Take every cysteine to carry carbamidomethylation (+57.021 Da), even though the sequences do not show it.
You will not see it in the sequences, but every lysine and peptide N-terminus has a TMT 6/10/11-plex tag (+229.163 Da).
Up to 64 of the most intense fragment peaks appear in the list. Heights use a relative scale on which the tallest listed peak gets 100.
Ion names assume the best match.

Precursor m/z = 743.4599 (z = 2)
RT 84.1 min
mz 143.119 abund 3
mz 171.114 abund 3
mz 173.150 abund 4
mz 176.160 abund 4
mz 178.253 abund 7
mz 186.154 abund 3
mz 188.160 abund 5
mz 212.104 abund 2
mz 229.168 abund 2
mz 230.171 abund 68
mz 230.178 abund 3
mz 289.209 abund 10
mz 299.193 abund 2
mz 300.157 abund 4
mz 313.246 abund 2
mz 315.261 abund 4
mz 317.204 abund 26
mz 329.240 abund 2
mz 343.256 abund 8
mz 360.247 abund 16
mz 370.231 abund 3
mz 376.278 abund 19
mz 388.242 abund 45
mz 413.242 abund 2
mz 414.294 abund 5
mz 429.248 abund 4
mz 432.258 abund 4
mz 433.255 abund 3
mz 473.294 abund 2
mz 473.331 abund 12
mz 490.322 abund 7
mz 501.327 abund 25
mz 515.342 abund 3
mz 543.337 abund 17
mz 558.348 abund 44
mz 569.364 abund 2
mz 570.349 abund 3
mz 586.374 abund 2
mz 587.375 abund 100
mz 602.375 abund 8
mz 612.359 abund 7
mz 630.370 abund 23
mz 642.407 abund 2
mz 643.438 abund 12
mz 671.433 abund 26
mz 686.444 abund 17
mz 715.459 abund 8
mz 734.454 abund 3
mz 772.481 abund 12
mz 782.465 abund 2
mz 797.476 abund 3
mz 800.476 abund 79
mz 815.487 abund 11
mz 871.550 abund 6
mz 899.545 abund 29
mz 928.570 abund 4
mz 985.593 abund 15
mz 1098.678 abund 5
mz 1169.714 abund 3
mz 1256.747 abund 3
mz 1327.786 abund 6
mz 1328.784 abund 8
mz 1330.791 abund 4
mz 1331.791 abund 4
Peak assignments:
- y(1), 376.278
- y(2), 490.322
- y(3), 587.375
- y(4), 686.444
- y(5), 815.487
- y(6), 928.570
- y(7), 985.593
- y(8), 1098.678
- y(9), 1169.714
- b(1), 317.204
- b(2), 388.242
- b(3), 501.327
- b(4), 558.348
- b(5), 671.433
- b(6), 800.476
- b(7), 899.545
- y(2)-NH3, 473.294
- y(3)-H2O, 569.364
- y(3)-NH3, 570.349
- y(5)-H2O, 797.476
- b(2)-H2O, 370.231
- b(6)-H2O, 782.465
- a(1), 289.209
- a(2), 360.247
- a(3), 473.331
- a(5), 643.438
- a(6), 772.481
- a(7), 871.550
- p-H2O^2, 734.454
- IG-CO internal, 143.119
- IG internal, 171.114
- PN internal, 212.104
- GIE internal, 300.157
- IGIE internal, 413.242
- tag ion, 230.171
Sequences that fit:
1. SAIGIEVPNK, probability 0.99
Theoretical neutral mass: 1484.8968 Da | Share of listed intensity explained: 80% | Bond coverage: 9 of 9 | Protein: Cell divisionFtsK/SpoIIIE (Dhaf_2954, B8FYQ4) | Protein positions: 486-495 | Species: Desulfitobacterium hafniense | Observed mass: 1484.905 Da

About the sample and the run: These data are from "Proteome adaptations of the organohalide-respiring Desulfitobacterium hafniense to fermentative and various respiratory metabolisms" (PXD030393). The sample was sourced from Desulfitobacterium hafniense DCB-2. The sample: strain: DCB-2; material: cells; extract: OFF-Gel peptide fraction; fraction: 07. Proteolytic enzyme: trypsin. Which instrument and fragmentation? Orbitrap Fusion Lumos and HCD.